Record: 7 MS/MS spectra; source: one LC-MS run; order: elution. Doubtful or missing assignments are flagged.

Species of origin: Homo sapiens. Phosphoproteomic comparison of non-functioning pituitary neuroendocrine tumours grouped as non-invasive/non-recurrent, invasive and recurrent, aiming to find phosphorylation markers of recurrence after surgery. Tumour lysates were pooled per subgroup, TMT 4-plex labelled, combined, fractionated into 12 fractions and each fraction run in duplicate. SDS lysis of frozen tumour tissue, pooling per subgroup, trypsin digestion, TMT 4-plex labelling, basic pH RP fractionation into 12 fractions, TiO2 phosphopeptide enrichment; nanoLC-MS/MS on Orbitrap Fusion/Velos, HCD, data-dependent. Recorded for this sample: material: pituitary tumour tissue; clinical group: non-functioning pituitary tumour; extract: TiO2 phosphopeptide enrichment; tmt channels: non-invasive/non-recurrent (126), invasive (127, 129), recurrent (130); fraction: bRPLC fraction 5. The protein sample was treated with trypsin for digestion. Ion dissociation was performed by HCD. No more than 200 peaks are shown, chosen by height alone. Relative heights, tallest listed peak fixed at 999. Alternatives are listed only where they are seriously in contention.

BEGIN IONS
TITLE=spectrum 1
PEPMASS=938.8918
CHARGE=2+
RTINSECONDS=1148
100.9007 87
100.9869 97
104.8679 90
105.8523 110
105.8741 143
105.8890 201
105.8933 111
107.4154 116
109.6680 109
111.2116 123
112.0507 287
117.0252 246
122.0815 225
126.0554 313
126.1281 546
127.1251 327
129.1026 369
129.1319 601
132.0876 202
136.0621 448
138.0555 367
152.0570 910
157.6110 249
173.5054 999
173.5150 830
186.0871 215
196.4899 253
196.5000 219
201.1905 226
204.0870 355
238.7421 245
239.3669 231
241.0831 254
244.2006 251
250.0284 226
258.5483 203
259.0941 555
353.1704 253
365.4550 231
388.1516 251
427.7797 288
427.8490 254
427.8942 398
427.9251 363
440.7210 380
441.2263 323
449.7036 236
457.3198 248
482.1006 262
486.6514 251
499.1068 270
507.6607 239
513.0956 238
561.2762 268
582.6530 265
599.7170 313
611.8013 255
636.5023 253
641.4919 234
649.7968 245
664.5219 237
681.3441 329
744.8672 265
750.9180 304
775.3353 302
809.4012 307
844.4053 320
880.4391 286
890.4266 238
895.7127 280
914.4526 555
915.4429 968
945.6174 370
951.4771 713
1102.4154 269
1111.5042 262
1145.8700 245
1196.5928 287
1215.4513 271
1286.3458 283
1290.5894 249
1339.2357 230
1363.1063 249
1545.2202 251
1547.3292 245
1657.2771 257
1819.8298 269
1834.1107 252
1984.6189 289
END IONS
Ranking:
1. (+229.16)-GGSYSQAAC(+57.02)SDSAQGSD 50%
2. anything else 50%
Neutral mass: 1875.769 Da
Marked peaks:
ion	m/z
b(5)	681.34
b(6)	809.40
b(7)	880.44
b(8)	951.48
b(9)	1111.50
y(4)-18	388.15
reporter	126.13
reporter	127.13
reporter	129.13

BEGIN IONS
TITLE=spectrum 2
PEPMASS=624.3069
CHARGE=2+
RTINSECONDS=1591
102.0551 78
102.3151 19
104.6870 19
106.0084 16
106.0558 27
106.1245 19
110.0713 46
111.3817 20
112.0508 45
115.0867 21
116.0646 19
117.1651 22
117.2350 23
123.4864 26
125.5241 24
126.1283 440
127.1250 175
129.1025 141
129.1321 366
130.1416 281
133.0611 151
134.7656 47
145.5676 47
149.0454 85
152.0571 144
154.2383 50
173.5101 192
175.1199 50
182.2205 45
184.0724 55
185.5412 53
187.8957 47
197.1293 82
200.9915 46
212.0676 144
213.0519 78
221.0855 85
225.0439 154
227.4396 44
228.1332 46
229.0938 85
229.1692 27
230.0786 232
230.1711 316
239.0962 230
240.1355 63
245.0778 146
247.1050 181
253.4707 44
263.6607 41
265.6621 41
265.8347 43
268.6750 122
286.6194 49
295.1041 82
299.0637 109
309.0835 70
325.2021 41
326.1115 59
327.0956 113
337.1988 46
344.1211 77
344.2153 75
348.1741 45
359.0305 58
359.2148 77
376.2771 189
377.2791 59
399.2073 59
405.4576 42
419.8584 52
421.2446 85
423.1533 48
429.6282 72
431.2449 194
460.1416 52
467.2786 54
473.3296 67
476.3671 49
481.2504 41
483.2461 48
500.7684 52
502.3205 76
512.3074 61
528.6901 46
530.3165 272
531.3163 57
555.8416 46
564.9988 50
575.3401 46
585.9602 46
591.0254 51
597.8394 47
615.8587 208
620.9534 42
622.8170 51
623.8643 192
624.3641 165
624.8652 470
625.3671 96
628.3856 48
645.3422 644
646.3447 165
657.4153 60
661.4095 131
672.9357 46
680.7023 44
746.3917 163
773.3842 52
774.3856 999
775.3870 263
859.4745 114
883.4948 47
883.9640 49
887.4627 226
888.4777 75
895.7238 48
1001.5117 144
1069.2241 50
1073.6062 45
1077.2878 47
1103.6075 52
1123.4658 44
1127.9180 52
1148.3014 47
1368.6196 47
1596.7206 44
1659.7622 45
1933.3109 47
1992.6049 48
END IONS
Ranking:
1. (+229.16)-NSVDELNNN 99%
Matched intensity: 45%
Cleavages seen: 8 of 8
Neutral mass: 1246.599 Da
Marked peaks:
ion	m/z
y(1)	133.06
y(2)	247.11
b(1)	344.22
b(2)	431.24
b(3)	530.32
b(4)	645.34
b(5)	774.39
b(6)	887.46
b(7)	1001.51
y(2)-18	229.09
y(2)-17	230.08
y(3)-17	344.12
b(3)-18	512.31
a(3)	502.32
a(5)	746.39
a(6)	859.47
imm. E	102.06
cleaved tag	230.17
reporter	126.13
reporter	127.13
reporter	129.13
reporter	130.14
b(3) M+1	531.32
b(4) M+1	646.34
b(5) M+1	775.39

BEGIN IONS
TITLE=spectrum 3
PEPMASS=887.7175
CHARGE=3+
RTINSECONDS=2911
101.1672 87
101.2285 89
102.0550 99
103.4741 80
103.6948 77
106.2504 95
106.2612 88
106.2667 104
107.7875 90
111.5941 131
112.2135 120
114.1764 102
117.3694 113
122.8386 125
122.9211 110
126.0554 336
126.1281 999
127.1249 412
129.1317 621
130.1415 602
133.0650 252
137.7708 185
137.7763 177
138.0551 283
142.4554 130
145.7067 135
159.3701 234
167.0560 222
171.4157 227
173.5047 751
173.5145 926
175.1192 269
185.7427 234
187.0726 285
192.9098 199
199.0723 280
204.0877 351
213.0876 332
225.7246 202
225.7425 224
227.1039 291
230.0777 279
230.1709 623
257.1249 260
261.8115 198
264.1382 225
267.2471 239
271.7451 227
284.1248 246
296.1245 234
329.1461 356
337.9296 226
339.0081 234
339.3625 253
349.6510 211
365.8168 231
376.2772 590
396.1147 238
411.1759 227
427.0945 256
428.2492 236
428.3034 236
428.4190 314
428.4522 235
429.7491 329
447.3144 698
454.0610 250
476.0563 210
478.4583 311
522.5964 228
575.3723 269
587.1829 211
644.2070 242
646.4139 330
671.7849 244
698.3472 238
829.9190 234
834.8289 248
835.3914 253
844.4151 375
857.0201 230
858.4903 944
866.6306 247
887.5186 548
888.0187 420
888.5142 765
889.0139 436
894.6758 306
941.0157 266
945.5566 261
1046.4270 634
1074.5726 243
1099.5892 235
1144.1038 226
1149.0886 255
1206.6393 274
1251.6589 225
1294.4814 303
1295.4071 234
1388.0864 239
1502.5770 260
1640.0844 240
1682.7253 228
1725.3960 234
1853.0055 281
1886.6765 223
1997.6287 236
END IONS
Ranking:
1. (+229.16)-TWDDDS(+79.97)DPESETDPDAQAK(+229.16) selected as M+1 60%
2. (+229.16)-T(+79.97)WDDDSDPESETDPDAQAK(+229.16) selected as M+1 25%
3. anything else 15%
The peaks do not settle the modification site.
Neutral mass: 2660.131 Da (M+1 peak)
Marked peaks for the first candidate:
ion	m/z
y(1)	376.28
y(2)	447.31
y(3)	575.37
y(4)	646.41
y(6)	858.49
y(6)^2+	429.75
y(8)	1074.57
b(7)-98	1046.43
imm. E	102.06
cleaved tag	230.17
reporter	126.13
reporter	127.12
reporter	129.13
reporter	130.14

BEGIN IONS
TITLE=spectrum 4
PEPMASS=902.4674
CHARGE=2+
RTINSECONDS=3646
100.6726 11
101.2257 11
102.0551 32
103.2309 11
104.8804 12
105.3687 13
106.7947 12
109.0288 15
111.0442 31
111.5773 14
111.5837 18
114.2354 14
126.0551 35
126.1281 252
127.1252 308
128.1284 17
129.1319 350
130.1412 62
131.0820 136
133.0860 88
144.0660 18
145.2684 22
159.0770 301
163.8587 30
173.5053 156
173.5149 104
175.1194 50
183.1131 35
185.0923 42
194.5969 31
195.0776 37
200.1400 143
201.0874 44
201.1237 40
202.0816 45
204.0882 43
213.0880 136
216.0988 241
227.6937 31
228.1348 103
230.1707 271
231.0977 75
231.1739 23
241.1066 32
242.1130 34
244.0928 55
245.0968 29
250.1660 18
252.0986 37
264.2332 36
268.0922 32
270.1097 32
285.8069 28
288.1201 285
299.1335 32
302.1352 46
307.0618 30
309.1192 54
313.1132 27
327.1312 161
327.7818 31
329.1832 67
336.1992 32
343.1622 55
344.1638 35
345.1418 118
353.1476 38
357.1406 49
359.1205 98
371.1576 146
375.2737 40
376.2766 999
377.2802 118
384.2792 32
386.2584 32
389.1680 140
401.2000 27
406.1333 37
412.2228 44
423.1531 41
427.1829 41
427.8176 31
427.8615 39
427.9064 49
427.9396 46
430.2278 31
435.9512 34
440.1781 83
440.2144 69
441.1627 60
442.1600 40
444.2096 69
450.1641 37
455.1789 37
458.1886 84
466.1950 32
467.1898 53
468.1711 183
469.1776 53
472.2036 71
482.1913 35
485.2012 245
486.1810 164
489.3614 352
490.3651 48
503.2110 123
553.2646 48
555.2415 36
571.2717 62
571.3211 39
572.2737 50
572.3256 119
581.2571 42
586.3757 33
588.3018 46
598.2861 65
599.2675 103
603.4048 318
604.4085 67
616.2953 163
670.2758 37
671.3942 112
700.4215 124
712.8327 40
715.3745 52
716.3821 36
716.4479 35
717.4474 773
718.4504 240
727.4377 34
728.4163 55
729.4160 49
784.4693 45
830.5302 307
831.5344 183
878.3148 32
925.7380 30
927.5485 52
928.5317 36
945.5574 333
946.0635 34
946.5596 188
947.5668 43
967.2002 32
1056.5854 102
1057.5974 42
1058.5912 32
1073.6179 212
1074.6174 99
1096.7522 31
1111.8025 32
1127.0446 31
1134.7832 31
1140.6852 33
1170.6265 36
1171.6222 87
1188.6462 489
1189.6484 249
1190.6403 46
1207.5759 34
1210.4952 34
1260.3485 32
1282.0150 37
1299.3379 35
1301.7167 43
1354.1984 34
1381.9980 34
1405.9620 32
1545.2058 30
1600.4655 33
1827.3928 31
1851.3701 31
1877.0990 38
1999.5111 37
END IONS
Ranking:
1. SAETNIDQDINNLK(+229.16) 99%
Matched intensity: 68%
Cleavages seen: 12 of 13
Neutral mass: 1802.920 Da
Marked peaks:
ion	m/z
y(1)	376.28
y(2)	489.36
y(3)	603.40
y(4)	717.45
y(5)	830.53
y(6)	945.56
y(7)	1073.62
y(8)	1188.65
b(2)	159.08
b(3)	288.12
b(4)	389.17
b(5)	503.21
b(6)	616.30
y(3)-17	586.38
y(4)-17	700.42
y(6)-18	927.55
y(6)-17	928.53
y(7)-17	1056.59
y(8)-18	1170.63
y(8)-17	1171.62
b(3)-18	270.11
b(4)-18	371.16
b(5)-18	485.20
b(5)-17	486.18
b(6)-18	598.29
b(6)-17	599.27
a(6)	588.30
internal NI-28	200.14
internal AE	201.09
internal ET-18	213.09
internal TN	216.10
internal NI	228.13
internal ET	231.10
internal DQ	244.09
internal AET	302.14
internal ETN-18	327.13
internal TNI	329.18
internal NID	343.16
internal ETN	345.14
internal DQD	359.12
internal TNID	444.21
internal IDQD	472.20
imm. E	102.06
cleaved tag	230.17
reporter	126.13
reporter	127.13
reporter	128.13
reporter	129.13
reporter	130.14
cleaved tag M+1	231.17
y(1) M+1	377.28
y(2) M+1	490.37
y(3) M+1	604.41
y(4) M+1	718.45
y(5) M+1	831.53
y(6) M+1	946.56
y(6) M+2	947.57
y(7)-17 M+1	1057.60
y(7) M+1	1074.62
y(8) M+1	1189.65

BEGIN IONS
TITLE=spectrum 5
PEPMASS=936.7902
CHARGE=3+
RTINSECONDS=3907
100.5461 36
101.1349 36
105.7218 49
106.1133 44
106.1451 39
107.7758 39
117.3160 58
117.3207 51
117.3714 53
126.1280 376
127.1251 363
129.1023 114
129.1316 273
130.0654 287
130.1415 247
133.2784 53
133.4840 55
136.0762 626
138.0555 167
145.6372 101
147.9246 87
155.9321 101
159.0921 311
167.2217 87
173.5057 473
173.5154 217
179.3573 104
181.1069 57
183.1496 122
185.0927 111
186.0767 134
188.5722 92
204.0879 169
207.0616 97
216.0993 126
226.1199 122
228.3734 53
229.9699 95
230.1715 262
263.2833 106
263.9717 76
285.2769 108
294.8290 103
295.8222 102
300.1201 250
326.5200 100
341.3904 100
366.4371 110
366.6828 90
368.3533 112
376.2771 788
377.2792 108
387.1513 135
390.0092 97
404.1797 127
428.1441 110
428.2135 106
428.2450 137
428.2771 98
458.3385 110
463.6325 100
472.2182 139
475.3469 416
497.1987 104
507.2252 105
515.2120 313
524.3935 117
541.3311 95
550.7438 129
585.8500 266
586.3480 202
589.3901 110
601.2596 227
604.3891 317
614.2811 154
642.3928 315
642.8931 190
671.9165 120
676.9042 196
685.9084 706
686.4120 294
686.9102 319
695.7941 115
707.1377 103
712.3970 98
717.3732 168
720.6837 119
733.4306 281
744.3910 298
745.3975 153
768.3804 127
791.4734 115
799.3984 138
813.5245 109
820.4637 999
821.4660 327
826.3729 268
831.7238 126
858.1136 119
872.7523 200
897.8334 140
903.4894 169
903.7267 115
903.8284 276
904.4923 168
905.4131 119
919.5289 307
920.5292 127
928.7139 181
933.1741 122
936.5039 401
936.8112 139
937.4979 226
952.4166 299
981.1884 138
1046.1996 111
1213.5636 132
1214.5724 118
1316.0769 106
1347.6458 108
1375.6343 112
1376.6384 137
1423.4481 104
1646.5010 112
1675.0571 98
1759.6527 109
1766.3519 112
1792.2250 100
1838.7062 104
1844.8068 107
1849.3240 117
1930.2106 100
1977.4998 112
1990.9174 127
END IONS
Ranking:
1. ERADEPQWSLYPSDSQVSEEVK(+229.16) 90%
Matched intensity: 36%
Cleavages seen: 10 of 21
Neutral mass: 2807.349 Da
Marked peaks:
ion	m/z
y(1)	376.28
y(2)	475.35
y(3)	604.39
y(4)	733.43
y(5)	820.46
y(6)	919.53
y(11)^2+	717.37
b(4)	472.22
b(5)	601.26
b(7)	826.37
b(11)	1375.63
a(11)	1347.65
internal PSD	300.12
internal PSDS	387.15
internal PSDSQ	515.21
internal PSDSQV	614.28
imm. Y	136.08
imm. W	159.09
cleaved tag	230.17
reporter	126.13
reporter	127.13
reporter	129.13
reporter	130.14
y(1) M+1	377.28
y(5) M+1	821.47
y(6) M+1	920.53
b(11) M+1	1376.64

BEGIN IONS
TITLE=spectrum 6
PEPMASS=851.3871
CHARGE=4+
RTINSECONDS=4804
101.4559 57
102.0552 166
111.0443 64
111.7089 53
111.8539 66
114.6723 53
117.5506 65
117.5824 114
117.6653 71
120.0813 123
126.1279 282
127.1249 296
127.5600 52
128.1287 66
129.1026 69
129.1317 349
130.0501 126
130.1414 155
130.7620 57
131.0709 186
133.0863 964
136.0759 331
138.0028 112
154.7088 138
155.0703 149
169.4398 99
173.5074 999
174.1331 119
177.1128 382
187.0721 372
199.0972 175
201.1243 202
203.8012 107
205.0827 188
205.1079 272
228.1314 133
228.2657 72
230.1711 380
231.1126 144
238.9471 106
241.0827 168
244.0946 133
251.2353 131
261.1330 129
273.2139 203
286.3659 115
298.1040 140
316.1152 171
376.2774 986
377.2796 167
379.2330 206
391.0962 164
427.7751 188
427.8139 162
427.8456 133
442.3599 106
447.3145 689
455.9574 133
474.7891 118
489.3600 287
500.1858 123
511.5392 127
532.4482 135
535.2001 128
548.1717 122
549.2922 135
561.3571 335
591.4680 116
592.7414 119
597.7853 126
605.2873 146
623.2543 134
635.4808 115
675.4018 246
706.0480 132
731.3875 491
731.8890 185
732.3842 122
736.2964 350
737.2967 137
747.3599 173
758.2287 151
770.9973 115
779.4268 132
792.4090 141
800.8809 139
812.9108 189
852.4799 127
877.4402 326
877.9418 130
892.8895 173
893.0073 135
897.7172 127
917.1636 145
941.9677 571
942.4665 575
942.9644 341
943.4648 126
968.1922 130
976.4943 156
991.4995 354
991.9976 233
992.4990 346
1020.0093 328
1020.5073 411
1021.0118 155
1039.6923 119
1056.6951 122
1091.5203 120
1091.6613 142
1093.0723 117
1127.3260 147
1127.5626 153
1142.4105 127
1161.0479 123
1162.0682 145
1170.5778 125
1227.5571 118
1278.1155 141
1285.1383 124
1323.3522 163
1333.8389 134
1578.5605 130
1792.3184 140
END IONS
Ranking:
1. (+229.16)-EDMAALEK(+229.16)DYEEVGVDSVEGEGEEEGE 90%
Matched intensity: 35%
Cleavages seen: 10 of 26
Neutral mass: 3401.519 Da
Marked peaks:
ion	m/z
y(2)	205.08
b(3)	605.29
b(5)	747.36
b(9)^2+	731.39
b(10)^2+	812.91
b(11)^2+	877.44
b(12)^2+	941.97
b(13)^2+	991.50
b(14)^2+	1020.01
b(17)^2+	1170.58
y(1)-18	130.05
y(2)-18	187.07
y(3)-18	316.12
b(17)-17^2+	1162.07
internal GEG	244.09
imm. E	102.06
imm. Y	136.08
cleaved tag	230.17
reporter	126.13
reporter	127.12
reporter	128.13
reporter	129.13
reporter	130.14
b(9)^2+ M+1	731.89
b(9)^2+ M+2	732.38
b(11)^2+ M+1	877.94
b(12)^2+ M+1	942.47
b(12)^2+ M+2	942.96
b(12)^2+ M+3	943.46
b(13)^2+ M+1	992.00
b(13)^2+ M+2	992.50
b(14)^2+ M+1	1020.51
b(14)^2+ M+2	1021.01

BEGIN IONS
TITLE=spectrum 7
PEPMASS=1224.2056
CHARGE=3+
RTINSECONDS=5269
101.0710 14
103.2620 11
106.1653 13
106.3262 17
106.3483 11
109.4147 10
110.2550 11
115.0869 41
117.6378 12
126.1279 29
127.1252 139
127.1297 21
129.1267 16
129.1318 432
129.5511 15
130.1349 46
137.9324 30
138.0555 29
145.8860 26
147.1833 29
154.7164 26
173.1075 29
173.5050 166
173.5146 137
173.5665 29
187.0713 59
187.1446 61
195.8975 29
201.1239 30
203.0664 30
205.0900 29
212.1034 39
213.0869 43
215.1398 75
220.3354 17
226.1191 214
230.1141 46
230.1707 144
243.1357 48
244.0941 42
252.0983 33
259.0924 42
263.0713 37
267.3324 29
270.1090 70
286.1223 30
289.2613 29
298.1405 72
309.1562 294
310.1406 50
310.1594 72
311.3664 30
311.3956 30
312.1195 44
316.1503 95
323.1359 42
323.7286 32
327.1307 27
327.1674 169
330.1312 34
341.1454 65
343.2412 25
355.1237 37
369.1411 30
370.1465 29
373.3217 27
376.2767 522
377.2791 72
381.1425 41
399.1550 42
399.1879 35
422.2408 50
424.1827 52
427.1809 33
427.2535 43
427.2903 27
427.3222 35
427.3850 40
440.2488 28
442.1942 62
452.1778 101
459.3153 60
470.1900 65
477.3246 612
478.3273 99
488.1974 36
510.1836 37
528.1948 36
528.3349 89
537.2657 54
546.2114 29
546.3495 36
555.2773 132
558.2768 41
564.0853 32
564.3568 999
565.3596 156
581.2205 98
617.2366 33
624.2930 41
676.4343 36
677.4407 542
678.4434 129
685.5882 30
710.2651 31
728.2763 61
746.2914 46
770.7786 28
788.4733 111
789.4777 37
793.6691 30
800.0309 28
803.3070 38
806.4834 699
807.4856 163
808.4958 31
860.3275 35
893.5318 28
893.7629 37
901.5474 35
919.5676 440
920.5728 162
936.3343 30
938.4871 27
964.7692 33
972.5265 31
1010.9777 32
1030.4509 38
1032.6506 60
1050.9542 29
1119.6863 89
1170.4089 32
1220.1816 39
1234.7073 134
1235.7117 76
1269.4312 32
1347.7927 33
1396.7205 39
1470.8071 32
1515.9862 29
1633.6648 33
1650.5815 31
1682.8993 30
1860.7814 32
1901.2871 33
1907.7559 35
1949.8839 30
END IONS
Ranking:
1. EAEGTEEGGEEEDDEEM(+15.99)DPQTIDSLIELSTK(+229.16) 80%
2. EAEGTEEGGEEEDDEEMDP(+15.99)QTIDSLIELSTK(+229.16) 15%
The peaks do not settle the modification site.
Neutral mass: 3669.595 Da
Marked peaks for the first candidate:
ion	m/z
y(1)	376.28
y(2)	477.32
y(3)	564.36
y(4)	677.44
y(5)	806.48
y(6)	919.57
y(7)	1032.65
y(8)	1119.69
y(9)	1234.71
y(10)	1347.79
b(3)	330.13
b(5)	488.20
b(6)	617.24
b(7)	746.29
b(8)	803.31
b(9)	860.33
y(2)-18	459.32
y(3)-18	546.35
y(5)-18	788.47
b(3)-18	312.12
b(4)-18	369.14
b(5)-18	470.19
b(7)-18	728.28
internal EG	187.07
internal TI-28	187.14
internal SL	201.12
internal DS	203.07
internal QT-18	212.10
internal DP	213.09
internal TI	215.14
internal PQ	226.12
internal QT	230.11
internal IE	243.14
internal EGG	244.09
internal EE	259.09
internal M(+15.99)D	263.07
internal IDS-18	298.14
internal PQT-18	309.16
internal IDS	316.15
internal PQT	327.17
internal DPQ	341.15
internal PQTI	440.25
internal DPQT	442.19
internal PQTID	555.28
imm. Q	101.07
cleaved tag	230.17
reporter	126.13
reporter	127.13
reporter	127.13
reporter	129.13
reporter	129.13
reporter	130.13
internal PQT-18 M+1	310.16
y(1) M+1	377.28
y(2) M+1	478.33
y(3) M+1	565.36
y(4) M+1	678.44
y(5)-18 M+1	789.48
y(5) M+1	807.49
y(5) M+2	808.50
y(6) M+1	920.57
y(9) M+1	1235.71